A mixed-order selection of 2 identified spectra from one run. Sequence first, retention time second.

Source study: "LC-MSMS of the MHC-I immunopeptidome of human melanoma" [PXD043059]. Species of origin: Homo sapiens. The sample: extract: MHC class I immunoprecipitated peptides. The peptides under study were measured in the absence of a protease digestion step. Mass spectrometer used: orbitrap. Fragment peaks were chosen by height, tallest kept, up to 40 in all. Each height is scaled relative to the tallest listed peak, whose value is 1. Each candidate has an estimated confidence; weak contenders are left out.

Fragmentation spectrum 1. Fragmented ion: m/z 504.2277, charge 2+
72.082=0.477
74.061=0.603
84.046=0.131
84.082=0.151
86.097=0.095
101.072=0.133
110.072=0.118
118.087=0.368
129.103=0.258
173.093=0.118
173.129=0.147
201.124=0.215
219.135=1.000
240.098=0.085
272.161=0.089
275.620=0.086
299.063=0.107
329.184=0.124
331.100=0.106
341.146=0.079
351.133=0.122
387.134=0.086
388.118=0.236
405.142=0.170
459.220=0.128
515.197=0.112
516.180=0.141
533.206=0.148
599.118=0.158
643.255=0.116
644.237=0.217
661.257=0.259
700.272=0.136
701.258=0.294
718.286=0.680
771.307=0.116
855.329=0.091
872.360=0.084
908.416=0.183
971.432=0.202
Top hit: QEM[Oxidation]QQGATV
Reliability: 99%
Interpreted peaks:
72.08  imm V
74.06  imm T
84.05  imm E-18
101.07  a1
118.09  y1
173.09  internal AT
201.12  y2-18
219.14  y2
240.10  b2-18
272.16  y3-18
329.18  y4-18
341.15  b3-64
387.13  b3-18
388.12  b3-17
405.14  b3
515.20  b4-18
516.18  b4-17
533.21  b4
643.26  b5-18
644.24  b5-17
661.26  b5
700.27  b6-18
701.26  b6-17
718.29  b6
771.31  b7-18
872.36  b8-18
Elution time: 25.2 minutes

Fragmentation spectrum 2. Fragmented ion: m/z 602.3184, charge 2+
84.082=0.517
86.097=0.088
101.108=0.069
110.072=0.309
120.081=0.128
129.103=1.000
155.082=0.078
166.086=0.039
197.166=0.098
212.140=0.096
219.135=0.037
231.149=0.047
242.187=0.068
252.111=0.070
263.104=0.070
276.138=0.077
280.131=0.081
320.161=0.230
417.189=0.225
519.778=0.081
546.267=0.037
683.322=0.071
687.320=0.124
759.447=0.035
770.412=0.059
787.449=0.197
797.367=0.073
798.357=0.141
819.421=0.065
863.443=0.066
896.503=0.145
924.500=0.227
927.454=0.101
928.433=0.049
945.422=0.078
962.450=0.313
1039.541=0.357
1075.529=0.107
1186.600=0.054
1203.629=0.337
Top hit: KIFQGNVHNF
Reliability: 99%
Interpreted peaks:
84.08  imm K-17
86.10  imm L/I
101.11  a1
110.07  imm H
120.08  imm F
166.09  y1
242.19  b2
263.10  y2-17
280.13  y2
417.19  y3
519.78  b9^2
687.32  y6
759.45  a7
770.41  b7-17
787.45  b7
798.36  y7-17
924.50  b8
945.42  y8-17
962.45  y8
1075.53  y9
1203.63  p
Elution time: 47.5 minutes